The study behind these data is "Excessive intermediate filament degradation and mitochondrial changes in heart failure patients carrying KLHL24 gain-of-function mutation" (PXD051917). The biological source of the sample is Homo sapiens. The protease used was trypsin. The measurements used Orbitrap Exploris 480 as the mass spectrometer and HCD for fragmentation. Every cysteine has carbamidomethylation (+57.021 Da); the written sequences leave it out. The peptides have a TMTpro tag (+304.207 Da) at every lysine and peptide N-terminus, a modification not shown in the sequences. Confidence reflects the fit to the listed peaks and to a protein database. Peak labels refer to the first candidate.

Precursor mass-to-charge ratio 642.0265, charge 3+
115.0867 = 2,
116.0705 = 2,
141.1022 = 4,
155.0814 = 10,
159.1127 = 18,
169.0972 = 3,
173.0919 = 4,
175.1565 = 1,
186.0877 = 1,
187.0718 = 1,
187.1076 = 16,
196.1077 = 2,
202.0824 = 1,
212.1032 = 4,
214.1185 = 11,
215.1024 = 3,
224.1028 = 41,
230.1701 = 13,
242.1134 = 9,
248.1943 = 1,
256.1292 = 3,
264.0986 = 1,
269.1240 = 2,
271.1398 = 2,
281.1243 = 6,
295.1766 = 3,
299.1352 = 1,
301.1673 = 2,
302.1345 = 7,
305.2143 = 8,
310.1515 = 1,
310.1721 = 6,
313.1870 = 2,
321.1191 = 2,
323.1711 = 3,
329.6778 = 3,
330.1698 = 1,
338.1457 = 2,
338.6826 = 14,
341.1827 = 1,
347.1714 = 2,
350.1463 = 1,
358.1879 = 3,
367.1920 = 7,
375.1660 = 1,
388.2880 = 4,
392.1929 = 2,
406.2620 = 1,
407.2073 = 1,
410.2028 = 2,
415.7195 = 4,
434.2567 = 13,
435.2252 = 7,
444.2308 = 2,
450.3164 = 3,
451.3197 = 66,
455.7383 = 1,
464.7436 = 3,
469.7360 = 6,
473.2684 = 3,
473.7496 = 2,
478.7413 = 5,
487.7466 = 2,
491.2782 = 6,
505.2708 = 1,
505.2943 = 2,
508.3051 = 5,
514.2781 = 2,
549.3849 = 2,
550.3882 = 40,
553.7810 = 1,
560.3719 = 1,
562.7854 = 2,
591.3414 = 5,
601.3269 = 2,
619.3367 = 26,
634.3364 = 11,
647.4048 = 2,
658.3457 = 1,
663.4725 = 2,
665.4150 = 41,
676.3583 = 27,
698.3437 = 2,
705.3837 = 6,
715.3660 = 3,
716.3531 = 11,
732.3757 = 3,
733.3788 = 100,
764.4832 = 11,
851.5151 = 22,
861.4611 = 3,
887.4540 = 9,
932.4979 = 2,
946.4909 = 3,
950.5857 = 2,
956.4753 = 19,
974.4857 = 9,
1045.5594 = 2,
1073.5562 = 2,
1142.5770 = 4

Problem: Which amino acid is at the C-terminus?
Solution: Lysine, symbol K.

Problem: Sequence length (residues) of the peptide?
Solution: Peptide length = 14 residues.

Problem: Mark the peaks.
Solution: 451.3197: y1 +K, 550.3882: y2 +V, 665.4150: y3 +D, 764.4832: y4 +V, 851.5151: y5 +S, 950.5857: y6 +V, 434.2567: b1 +E, 491.2782: b2 +G, 619.3367: b3 +Q, 676.3583: b4 +G, 733.3788: b5 +G, 887.4540: b7 +PG, 974.4857: b8 +S, 1073.5562: b9 +V, 647.4048: y3-H2O, 473.2684: b2-H2O, 601.3269: b3-H2O, 658.3457: b4-H2O, 715.3660: b5-H2O, 716.3531: b5-NH3, 956.4753: b8-H2O, 1142.5770: b10-H2O, 406.2620: a1, 591.3414: a3, 705.3837: a5, 946.4909: a8, 1045.5594: a9, 155.0814: internal GP, 159.1127: internal SV-CO, 169.0972: internal SV-H2O, 186.0877: internal GQ, 187.1076: internal SV, 212.1032: internal GGP, 215.1024: internal VD, 224.1028: internal PGS-H2O, 242.1134: internal PGS, 269.1240: internal GGPG, 299.1352: internal GPGS, 302.1345: internal SVD, 341.1827: internal PGSV, 305.2143: tag ion

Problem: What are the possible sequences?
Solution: EGQGGPGSVSVDVK - firm

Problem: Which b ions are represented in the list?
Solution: b1, b2, b3, b4, b5, b7, b8 and b9.

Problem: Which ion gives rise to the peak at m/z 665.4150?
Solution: The ion y3 gives the peak at m/z 665.4150; it corresponds to the last 3 residues (DVK), charge 1+.